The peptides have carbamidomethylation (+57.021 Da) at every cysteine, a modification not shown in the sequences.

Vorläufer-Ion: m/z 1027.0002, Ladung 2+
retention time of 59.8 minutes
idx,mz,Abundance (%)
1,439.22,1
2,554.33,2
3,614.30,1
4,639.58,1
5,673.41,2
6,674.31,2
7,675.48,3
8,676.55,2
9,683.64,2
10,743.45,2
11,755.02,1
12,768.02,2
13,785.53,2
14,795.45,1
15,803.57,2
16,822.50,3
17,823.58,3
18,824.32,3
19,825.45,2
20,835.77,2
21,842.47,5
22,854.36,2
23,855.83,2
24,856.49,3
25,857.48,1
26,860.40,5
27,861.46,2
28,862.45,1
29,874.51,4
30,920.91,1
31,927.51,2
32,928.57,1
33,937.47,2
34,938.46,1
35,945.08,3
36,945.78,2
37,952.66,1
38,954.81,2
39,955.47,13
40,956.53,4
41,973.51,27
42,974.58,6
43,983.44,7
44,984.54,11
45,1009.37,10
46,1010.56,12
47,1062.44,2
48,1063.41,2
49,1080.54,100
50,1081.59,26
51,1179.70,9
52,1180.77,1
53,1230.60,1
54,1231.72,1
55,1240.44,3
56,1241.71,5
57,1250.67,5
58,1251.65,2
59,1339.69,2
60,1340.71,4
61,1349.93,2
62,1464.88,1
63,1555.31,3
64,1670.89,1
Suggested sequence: LSGISMDVAVPENTGQDSAR[Label:13C(6)] (90%)
Mods: a heavy SILAC label on R20; Formula: C77[13C]6H139N25O33S; Calculated monoisotopic mass: 2051.9889 Da; Intensity explained: 62%; Backbone bonds with an ion: 5 of 19; Organism: Mus musculus
Assigned peaks:
- y10, 1080.54
- b10, 973.51
- y10 isotope, 1081.59
- b10-18, 955.47
- y11, 1179.70
- y9, 983.44
- b10 isotope, 974.58
- y12, 1250.67
- b9, 874.51
- y13^2+, 675.48
- b9-18, 856.49
- y12 isotope, 1251.65
- y11 isotope, 1180.77
- b9-18 isotope, 857.48

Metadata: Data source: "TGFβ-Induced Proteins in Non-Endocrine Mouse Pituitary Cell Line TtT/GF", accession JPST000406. The biological source of the sample is Mus musculus. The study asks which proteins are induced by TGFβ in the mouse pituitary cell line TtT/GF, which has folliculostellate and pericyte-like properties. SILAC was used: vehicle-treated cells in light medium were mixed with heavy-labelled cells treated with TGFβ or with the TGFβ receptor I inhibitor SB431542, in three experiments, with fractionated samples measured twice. Sample conditions: strain: TtT/GF; material: cultured cells; silac mix: vehicle (light) and SB431542 TGFβ receptor I inhibitor (heavy); fraction: fraction 2. The proteins were cleaved with trypsin. Run on LTQ Orbitrap. Fragments were measured at unit resolution, so match them within 0.5 m/z.